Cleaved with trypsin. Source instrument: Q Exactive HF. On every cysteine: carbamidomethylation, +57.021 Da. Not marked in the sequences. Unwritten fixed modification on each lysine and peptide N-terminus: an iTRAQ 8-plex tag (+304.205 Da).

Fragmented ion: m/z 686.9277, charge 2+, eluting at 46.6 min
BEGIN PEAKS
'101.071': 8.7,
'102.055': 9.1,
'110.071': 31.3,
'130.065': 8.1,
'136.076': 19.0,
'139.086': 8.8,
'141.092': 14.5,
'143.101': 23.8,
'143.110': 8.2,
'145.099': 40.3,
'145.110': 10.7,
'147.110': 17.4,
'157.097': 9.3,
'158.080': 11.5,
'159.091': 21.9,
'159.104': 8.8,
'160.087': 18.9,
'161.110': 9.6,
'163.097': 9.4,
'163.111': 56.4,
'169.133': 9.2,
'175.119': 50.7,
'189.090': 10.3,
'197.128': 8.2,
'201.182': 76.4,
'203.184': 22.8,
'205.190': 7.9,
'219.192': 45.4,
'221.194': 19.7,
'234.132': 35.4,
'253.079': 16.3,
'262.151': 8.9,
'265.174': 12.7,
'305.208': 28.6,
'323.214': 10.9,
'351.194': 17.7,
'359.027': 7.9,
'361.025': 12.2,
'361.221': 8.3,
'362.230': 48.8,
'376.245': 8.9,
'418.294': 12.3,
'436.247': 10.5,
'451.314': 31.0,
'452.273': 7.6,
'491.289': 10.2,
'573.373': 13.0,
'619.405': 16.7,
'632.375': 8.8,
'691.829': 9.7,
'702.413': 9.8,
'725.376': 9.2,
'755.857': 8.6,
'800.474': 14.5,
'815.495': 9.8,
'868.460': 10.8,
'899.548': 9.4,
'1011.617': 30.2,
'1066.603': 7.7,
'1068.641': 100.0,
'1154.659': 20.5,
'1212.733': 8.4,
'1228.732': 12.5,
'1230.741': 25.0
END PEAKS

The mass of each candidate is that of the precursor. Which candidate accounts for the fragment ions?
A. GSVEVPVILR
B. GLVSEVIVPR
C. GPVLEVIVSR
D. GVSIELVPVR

(C)
Matched b and y ions: 3 for A, 3 for B, 10 for C and 3 for D.

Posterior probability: 99%
Fragment annotation:
E immonium	102.055
y1+	175.119
y2+	262.151
y3+	361.221
b1+	362.230
y5+	573.373
y6+	702.413
b5+	800.474
y7+	815.495
b6+	899.548
y9+	1011.617